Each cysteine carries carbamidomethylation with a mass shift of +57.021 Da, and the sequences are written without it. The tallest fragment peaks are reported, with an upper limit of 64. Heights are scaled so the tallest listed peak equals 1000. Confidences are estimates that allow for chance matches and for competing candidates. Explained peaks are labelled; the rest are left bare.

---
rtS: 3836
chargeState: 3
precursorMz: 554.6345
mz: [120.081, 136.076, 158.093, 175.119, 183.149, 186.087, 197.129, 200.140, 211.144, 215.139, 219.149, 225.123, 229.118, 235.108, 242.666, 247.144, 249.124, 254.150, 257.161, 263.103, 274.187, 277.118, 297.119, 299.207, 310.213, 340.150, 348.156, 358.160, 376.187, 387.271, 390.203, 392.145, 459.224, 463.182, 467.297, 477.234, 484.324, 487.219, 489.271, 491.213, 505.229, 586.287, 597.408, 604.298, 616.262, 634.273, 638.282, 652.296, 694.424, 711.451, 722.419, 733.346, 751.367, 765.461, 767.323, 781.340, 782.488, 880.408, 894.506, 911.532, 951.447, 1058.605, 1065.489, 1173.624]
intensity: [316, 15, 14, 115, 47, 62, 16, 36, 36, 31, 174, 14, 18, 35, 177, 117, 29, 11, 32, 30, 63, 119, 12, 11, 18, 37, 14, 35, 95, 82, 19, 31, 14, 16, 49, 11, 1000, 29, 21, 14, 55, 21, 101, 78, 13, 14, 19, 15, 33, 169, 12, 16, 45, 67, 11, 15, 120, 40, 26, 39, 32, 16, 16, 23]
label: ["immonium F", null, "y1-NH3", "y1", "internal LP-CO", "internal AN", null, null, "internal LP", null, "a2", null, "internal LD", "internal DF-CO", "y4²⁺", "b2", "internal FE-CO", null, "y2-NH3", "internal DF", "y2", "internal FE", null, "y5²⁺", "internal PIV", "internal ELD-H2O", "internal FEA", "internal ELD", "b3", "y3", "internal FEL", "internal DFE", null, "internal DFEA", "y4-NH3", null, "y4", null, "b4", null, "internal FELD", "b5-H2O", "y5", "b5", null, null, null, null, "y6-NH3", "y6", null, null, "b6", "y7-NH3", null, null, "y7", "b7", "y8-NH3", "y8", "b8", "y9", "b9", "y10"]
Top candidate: VFELDFEANLPIVR (99%)
Modifications: none; Molecular formula: C78H120N18O22; Monoisotopic mass: 1660.8825 Da; Mass error: -0.5 ppm; Share of listed intensity explained: 92%; Bond coverage: 12 of 13; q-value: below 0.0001; Precursor neutral mass: 1660.882 Da

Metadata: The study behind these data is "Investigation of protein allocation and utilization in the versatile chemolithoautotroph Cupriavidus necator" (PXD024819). Origin (species): Cupriavidus necator H16. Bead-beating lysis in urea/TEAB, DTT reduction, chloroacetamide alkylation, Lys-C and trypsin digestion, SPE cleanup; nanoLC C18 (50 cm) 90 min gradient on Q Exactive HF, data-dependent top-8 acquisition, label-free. The sample: strain: H16 (DSM 428); genome: GCA_000009285.2; material: whole cells; setting: chemostat steady state; medium: minimal medium, ammonium limitation (fructose carbon source); dilution rate: 0.20 per hour. Proteolytic enzyme: trypsin. MS2 spectra: HCD, acquired on Q Exactive HF.